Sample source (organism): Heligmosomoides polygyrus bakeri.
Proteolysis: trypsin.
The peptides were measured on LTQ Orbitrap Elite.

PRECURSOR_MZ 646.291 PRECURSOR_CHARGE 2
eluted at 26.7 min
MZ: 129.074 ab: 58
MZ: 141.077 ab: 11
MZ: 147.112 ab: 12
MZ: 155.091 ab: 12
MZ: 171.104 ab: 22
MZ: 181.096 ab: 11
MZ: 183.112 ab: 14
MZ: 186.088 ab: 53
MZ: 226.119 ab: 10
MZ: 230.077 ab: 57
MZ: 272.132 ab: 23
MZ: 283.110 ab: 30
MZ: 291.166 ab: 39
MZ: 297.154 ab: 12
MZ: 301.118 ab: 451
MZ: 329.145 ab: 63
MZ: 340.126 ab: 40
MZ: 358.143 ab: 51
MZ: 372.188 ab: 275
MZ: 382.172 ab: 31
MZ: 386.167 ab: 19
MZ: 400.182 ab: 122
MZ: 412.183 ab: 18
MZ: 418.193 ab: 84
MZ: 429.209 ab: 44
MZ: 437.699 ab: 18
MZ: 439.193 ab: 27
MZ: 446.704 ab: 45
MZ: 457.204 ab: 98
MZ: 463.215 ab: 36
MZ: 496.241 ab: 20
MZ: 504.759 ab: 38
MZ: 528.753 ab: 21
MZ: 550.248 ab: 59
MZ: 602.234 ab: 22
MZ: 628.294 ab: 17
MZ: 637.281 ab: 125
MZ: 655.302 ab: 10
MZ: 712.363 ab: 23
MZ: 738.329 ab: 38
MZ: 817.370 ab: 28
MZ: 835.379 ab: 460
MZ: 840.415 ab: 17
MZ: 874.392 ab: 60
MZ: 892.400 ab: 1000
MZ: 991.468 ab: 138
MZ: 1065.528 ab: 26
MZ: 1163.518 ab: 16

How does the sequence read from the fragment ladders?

Precursor neutral mass is 1290.567 Da (m/z 646.291, charge state 2+).

Take water plus a proton (19.018) as the start and read the y series from the C-terminus:
y1 147.112: +128.094 = K
y3 291.166: +144.054 = a gap that fits G + S (order open)
y5 463.215: +172.049 = a gap that fits D + G (order open)
y6 550.248: +87.033 = S
y7 637.281: +87.033 = S
y8 738.329: +101.048 = T
y9 835.379: +97.050 = P
y10 892.400: +57.021 = G
y11 991.468: +99.068 = V
y13 1163.518: +172.050 = a gap that fits D + G (order open)
Subtract the last y ion from the whole peptide (MH+): 128.06 = a gap that fits Q, or A + G (order open)

b fragments, read from the N-terminus, starting with one proton (1.007):
b 186.088: +185.081 = a gap that fits A + N, or G + Q (order open)
b 301.118: +115.030 = D
b 400.182: +99.064 = V
b 457.204: +57.022 = G
b 655.302: +198.098 = a gap that fits P + T (order open)

b 186.088 plus y 1163.518 differs from the neutral mass plus two protons by 57.02 = G

Putting the steps together: [128.06 Da]GDVGPTSS[172.049 Da][144.054 Da]K. This is not a full sequence.

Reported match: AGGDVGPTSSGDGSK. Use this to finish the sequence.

128.06 Da is AG, whose residues add up to 128.059.
172.049 Da is GD, whose residues add up to 172.048.
144.054 Da is GS, whose residues add up to 144.053.
Its calculated mass is 1290.569 Da, and the precursor gives 1290.567.

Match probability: 99%
Peaks accounted for: y1 +K (147.112), y3 +GS (291.166), y5 +GD (463.215), y6 +S (550.248), y7 +S (637.281), y8 +T (738.329), y9 +P (835.379), y9++ (418.193), y10 +G (892.400), y10++ (446.704), y11 +V (991.468), y11++ (496.241), y13 +GD (1163.518), b3 +AGG (186.088), b4 +D (301.118), b5 +V (400.182), b6 +G (457.204), b8 +PT (655.302), y9-H2O (817.370), y10-H2O (874.392), y10-H2O++ (437.699), b5-H2O (382.172), b6-H2O (439.193), a5 (372.188), a6 (429.209), int(GGD) (230.077), int(GGDV) (329.145)